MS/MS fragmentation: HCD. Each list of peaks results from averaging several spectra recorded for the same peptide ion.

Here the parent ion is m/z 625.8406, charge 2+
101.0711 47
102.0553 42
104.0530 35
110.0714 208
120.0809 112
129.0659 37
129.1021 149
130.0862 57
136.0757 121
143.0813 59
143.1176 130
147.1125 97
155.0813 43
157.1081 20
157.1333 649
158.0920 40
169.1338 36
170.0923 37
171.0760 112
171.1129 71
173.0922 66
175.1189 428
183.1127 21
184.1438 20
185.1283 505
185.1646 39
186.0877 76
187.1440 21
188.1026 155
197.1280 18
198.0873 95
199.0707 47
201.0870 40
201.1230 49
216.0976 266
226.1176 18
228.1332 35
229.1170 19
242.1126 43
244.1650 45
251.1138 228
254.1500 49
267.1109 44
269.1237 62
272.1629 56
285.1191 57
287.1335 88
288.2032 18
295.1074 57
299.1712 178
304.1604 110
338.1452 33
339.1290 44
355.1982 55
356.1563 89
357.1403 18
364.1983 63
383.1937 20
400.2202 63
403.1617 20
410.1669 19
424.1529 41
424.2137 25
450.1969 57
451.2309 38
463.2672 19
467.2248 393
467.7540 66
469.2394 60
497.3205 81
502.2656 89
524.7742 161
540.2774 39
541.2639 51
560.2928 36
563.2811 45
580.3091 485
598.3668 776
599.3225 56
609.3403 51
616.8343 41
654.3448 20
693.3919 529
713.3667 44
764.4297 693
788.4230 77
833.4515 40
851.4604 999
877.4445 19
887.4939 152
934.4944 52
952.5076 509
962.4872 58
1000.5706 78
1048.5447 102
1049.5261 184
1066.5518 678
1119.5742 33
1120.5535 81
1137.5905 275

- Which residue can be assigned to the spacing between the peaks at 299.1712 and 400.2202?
  The match is threonine (T): gap 101.0490, residue mass 101.0477.

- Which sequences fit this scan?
  LANTSALLYER (near certain)

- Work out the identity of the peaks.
  102.0553 is imm. E; 136.0757 is imm. Y; 157.1081 is y1-H2O; 157.1333 is a2; 158.0920 is y1-NH3; 175.1189 is y1; 185.1283 is b2; 186.0877 is AN internal; 188.1026 is NT-CO internal; 198.0873 is NT-H2O internal; 216.0976 is NT internal; 254.1500 is SAL-H2O internal; 272.1629 is SAL internal; 287.1335 is y2-NH3; 299.1712 is b3; 304.1604 is y2; 383.1937 is b4-NH3; 400.2202 is b4; 450.1969 is y3-NH3; 467.2248 is y3; 467.7540 is y8-H2O²⁺; 469.2394 is b5-H2O; 524.7742 is y9-H2O²⁺; 540.2774 is b6-H2O; 541.2639 is b6-NH3; 560.2928 is y10-H2O²⁺; 563.2811 is y4-NH3; 580.3091 is y4; 616.8343 is precursor-H2O²⁺; 654.3448 is b7-NH3; 693.3919 is y5; 764.4297 is y6; 833.4515 is y7-H2O; 851.4604 is y7; 934.4944 is y8-H2O; 952.5076 is y8; 1048.5447 is y9-H2O; 1049.5261 is y9-NH3; 1066.5518 is y9; 1119.5742 is y10-H2O; 1120.5535 is y10-NH3; 1137.5905 is y10

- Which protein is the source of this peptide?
  Free methionine-R-sulfoxide reductase (msrC, P76270), residues 28 to 38.